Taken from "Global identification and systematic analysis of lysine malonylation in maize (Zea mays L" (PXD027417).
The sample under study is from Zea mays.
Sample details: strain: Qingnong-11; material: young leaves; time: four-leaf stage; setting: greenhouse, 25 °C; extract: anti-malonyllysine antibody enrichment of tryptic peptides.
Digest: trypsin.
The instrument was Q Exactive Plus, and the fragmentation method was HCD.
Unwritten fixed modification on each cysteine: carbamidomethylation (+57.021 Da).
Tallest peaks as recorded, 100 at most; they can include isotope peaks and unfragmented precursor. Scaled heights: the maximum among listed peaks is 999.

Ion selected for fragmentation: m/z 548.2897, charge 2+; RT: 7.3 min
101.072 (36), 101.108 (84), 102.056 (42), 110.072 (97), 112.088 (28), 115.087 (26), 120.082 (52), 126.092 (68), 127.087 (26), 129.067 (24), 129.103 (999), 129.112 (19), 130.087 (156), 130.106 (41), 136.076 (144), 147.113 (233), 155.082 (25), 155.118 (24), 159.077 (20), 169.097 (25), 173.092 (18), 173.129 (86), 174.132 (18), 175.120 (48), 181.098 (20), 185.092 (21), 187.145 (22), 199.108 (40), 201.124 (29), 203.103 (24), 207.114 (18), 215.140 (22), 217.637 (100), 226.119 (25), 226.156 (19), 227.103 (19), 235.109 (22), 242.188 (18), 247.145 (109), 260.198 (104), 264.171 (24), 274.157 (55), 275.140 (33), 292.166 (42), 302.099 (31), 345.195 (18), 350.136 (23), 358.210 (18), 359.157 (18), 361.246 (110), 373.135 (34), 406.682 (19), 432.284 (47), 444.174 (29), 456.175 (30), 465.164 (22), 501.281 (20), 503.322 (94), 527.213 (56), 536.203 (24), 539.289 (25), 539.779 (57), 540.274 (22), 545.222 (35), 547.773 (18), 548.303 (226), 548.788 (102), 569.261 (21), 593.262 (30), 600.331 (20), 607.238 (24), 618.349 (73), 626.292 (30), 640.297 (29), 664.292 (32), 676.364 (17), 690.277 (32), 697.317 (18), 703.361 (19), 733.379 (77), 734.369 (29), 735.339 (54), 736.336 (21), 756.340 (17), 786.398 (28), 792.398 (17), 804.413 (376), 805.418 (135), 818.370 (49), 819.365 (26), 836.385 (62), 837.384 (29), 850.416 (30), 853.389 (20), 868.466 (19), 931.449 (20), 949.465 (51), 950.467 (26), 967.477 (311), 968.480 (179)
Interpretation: KYADDAATLK
Conf.: high, 99%
Not ruled out: none close
PTMs: none | Precursor mass error: +3.7 ppm | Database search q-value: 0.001 | Order taken from the database: none
Assignments:
- y1-H2O, 129.103
- y8, 804.413
- y9, 967.477
- y1, 147.113
- y9 iso1, 968.480
- y1-NH3, 130.087
- imm(Y), 136.076
- y8 iso1, 805.418
- y3, 361.246
- y2, 260.198
- y5, 503.322
- a1, 101.108
- y7, 733.379
- y6, 618.349
- b8, 836.385
- precursor-NH3++, 539.779
- b2-H2O, 274.157
- b7, 735.339
- b9, 949.465
- b8-H2O, 818.370
- y4, 432.284
- b2, 292.166
- y1-H2O iso1, 130.106
- internal-ADDA, 373.135
- b2-NH3, 275.140
- b6, 664.292
- internal-ADD, 302.099
- b5, 593.262
- b8 iso1, 837.384
- y8-H2O, 786.398
- b8-H2O iso1, 819.365
- b9 iso1, 950.467
- internal-AT-H2O, 155.082
- precursor-H2O++, 539.289
- a2, 264.171
- internal-YAD, 350.136
- internal-TL-CO, 187.145
- internal-YA, 235.109
- precursor-NH3++ iso1, 540.274
- internal-YADD, 465.164
- internal-TL, 215.140
- b7 iso1, 736.336
- b9-H2O, 931.449
- internal-DAAT, 359.157
- y2-H2O, 242.188
- internal-AT, 173.092
- internal-YA-CO, 207.114
- b3-H2O, 345.195